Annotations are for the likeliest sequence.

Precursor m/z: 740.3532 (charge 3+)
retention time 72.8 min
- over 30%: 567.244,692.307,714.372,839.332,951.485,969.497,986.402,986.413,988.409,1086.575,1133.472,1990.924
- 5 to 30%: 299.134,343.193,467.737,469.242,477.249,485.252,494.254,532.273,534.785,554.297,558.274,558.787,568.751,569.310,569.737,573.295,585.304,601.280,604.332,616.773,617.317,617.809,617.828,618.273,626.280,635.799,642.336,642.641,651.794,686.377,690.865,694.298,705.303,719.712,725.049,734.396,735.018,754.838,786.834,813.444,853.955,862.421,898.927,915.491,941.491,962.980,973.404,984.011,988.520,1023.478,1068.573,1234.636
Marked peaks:
532.273  y(4)
692.307  y(5)
839.332  y(6)
986.402  y(7)
1133.472  y(8)
567.244  y(8)++
616.773  y(9)++
714.372  b(7)
813.444  b(8)
494.254  b(10)++
1086.575  b(11)
617.317  b(12)++
690.865  b(13)++
969.497  b(10)-H2O
485.252  b(10)-H2O++
1068.573  b(11)-H2O
534.785  b(11)-H2O++
686.377  a(7)
299.134  PNS internal
Candidate: TKPNSSVVSSVFFM(+15.99)C(+57.02)LEDR (0.90)
Modified residues: oxidation on M14 and carbamidomethylation on C15 | Intensity explained: 47% | From protein: Phosphate acetyltransferase (SAMN05444388_10446, A0A1M5M4L0) | Protein's organism: Flavobacterium johnsoniae | Precursor neutral mass: 2218.038 Da | Stretches of unproven order: T1-V7, L16-R19

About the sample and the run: Sampled organism(s): Flavobacterium johnsoniae. Experimental condition: medium: CYE medium. Enzymatic digestion was performed using trypsin. Instrument for these spectra: timsTOF Pro.